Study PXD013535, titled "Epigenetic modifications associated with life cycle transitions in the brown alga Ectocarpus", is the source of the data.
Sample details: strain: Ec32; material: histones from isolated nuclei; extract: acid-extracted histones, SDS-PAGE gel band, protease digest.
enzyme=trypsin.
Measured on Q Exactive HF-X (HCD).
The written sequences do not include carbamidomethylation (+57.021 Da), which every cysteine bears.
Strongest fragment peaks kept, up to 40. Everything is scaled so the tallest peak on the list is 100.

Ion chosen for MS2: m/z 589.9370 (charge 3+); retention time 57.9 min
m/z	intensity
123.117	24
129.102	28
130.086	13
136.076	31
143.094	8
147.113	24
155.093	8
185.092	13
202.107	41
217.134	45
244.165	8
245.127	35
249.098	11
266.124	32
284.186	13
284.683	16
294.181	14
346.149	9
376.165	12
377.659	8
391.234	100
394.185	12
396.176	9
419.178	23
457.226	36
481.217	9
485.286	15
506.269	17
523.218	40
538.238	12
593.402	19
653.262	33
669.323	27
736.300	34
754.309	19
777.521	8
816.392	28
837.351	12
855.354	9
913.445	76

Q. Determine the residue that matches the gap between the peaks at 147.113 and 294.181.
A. The two peaks differ by 147.068; this matches phenylalanine (F), residue mass 147.068.

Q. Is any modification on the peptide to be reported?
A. No reportable modification.

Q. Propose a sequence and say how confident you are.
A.
1. HQQSGDTTPFYDPFK (confidence 99%)

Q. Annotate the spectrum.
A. 129.102 = y1-H2O, 130.086 = y1-NH3, 136.076 = imm. Y, 147.113 = y1, 217.134 = internal PF-CO, 245.127 = internal PF, 249.098 = b2-NH3, 266.124 = b2, 294.181 = y2, 377.659 = b7²⁺, 391.234 = y3, 394.185 = b3, 419.178 = b8-H2O²⁺, 457.226 = y7²⁺, 481.217 = b4, 523.218 = internal PFYD, 538.238 = b5, 653.262 = b6, 669.323 = y5, 736.300 = b7-H2O, 754.309 = b7, 816.392 = y6, 837.351 = b8-H2O, 855.354 = b8, 913.445 = y7

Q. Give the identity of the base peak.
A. The signal at m/z 391.234 is annotated y3: the last 3 residues (PFK), charge 1+.

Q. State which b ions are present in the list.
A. b2, b3, b4, b5, b6, b7 and b8.

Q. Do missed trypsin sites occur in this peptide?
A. None.